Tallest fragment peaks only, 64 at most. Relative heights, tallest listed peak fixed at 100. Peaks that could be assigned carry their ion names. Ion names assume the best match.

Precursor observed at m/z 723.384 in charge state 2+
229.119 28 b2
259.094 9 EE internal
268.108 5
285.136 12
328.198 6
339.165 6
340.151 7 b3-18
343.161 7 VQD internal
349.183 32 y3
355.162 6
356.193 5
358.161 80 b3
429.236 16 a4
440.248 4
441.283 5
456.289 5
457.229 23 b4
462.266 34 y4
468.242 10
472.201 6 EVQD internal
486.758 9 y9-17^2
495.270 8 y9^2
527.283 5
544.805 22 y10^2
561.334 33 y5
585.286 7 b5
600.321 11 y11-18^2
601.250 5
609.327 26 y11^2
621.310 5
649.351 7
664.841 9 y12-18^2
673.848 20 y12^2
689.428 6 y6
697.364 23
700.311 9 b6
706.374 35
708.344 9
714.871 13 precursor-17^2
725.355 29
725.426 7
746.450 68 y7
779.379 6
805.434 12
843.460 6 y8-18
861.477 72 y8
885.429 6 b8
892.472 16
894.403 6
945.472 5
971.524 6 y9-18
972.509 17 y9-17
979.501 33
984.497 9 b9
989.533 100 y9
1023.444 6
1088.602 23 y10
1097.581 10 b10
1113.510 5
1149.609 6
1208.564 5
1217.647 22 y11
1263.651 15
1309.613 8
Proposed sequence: VEEVQDGKVISSR
Reliability: 99%
Competing matches: -
Mods: none | Calculated mass: 1444.7522 Da | Explained intensity: 71% | Protein match: Keratin, type I cytoskeletal 17 (KRT17, Q04695) | Location: 412-424 | Order not shown by the fragments: S11-R13

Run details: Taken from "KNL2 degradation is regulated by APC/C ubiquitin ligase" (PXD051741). Taxon: Arabidopsis thaliana. Experimental condition: extract: IgG bead affinity purification, in-gel tryptic digest. The proteins underwent trypsin digestion. Which instrument? maXis.